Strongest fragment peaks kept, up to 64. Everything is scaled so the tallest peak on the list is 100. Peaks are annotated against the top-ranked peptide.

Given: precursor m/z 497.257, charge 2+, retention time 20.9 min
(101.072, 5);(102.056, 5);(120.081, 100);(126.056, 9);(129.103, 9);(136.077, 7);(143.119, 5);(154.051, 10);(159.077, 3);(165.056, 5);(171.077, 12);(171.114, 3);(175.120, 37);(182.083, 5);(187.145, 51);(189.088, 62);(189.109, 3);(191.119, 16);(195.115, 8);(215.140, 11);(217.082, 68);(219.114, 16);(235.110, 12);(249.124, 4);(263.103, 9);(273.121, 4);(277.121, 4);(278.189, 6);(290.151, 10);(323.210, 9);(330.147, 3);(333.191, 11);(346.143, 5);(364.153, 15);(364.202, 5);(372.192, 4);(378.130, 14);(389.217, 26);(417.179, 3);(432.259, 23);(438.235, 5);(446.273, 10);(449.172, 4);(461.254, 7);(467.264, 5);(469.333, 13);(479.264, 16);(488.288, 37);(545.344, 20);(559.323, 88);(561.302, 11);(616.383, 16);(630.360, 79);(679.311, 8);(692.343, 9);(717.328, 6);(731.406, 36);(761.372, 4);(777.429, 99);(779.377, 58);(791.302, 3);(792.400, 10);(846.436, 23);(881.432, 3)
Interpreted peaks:
y1 175.120
y3 389.217
y4 488.288
y5 559.323
y6 630.360
y7 777.429
b2 217.082
b3 364.153
y2-NH3 273.121
y3-NH3 372.192
b3-H2O 346.143
b4-H2O 417.179
a2 189.088
internal AV-CO 143.119
internal AV 171.114
internal FA-CO 191.119
internal FA 219.114
internal EF-CO 249.124
internal EF 277.121
internal FAA 290.151
Imm-E 102.056
Imm-F 120.081
Shortlist:
1. SEFAAVVDR - very high, 99%
Modifications: none; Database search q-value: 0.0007; Neutral mass: 992.499 Da; Order not shown by the fragments: S1-E2, V7-D8

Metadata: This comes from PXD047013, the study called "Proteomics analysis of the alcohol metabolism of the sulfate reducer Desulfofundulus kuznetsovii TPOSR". The sample under study is from Desulfofundulus sp. TPOSR. Sample details: strain: TPOSR (DSM 110707); genome: GCF_011393055.1; material: cells; treatment: methanol (20 mM) as electron donor; time: mid-exponential phase. Peptides were produced with trypsin as the protease. Instrument = Orbitrap Exploris 480; fragmentation = HCD.